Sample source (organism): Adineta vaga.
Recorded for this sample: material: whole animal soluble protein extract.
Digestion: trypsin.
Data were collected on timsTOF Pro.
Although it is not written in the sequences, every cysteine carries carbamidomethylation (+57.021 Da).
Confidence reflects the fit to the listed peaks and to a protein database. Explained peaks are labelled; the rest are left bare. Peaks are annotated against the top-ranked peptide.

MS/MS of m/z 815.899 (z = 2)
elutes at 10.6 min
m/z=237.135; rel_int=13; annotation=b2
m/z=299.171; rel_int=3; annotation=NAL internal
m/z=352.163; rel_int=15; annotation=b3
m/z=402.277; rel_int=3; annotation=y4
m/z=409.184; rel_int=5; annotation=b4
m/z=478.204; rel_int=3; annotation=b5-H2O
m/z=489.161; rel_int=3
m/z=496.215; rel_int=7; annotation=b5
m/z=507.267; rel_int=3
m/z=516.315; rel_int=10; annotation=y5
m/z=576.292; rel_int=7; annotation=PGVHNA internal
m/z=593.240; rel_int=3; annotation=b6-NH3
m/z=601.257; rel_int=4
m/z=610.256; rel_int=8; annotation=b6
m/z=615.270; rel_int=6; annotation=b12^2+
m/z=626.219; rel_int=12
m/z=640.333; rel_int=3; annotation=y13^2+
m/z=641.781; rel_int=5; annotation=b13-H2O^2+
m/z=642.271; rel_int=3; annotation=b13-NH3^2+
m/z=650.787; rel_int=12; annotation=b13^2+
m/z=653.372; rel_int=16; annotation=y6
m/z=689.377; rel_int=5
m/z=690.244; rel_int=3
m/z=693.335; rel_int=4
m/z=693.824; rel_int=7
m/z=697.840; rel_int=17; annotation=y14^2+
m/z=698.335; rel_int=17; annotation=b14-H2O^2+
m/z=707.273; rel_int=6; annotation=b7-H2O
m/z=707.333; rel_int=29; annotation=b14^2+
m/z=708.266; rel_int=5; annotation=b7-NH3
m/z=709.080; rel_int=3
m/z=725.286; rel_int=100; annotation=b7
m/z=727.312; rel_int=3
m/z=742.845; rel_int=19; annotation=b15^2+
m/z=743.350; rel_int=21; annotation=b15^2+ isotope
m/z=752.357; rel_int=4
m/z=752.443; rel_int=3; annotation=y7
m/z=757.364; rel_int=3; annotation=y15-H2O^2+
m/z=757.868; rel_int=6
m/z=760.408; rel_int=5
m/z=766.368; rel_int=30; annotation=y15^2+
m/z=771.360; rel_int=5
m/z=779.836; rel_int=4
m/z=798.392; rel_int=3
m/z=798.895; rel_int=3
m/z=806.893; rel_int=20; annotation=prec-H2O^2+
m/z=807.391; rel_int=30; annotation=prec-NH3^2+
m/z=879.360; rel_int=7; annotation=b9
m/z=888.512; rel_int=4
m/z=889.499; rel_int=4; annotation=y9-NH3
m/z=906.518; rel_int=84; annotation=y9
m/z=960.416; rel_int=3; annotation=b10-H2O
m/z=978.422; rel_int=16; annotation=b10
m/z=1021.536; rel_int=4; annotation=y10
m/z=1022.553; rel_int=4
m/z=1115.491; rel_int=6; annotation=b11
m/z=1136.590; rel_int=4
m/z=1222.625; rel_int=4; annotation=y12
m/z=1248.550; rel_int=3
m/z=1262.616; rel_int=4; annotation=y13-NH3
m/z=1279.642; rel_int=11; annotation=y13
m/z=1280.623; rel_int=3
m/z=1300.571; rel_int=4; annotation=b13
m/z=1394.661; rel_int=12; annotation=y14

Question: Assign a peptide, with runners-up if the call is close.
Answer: {"VHDGSNDPGVHNALAK": 0.99}

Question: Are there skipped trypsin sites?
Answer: Zero missed sites.

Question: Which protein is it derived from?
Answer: Clathrin heavy chain (EDS130_LOCUS14754, A0A814GMG4, Adineta ricciae), residues 866 to 881 (not unique: other genes encoding it, 3).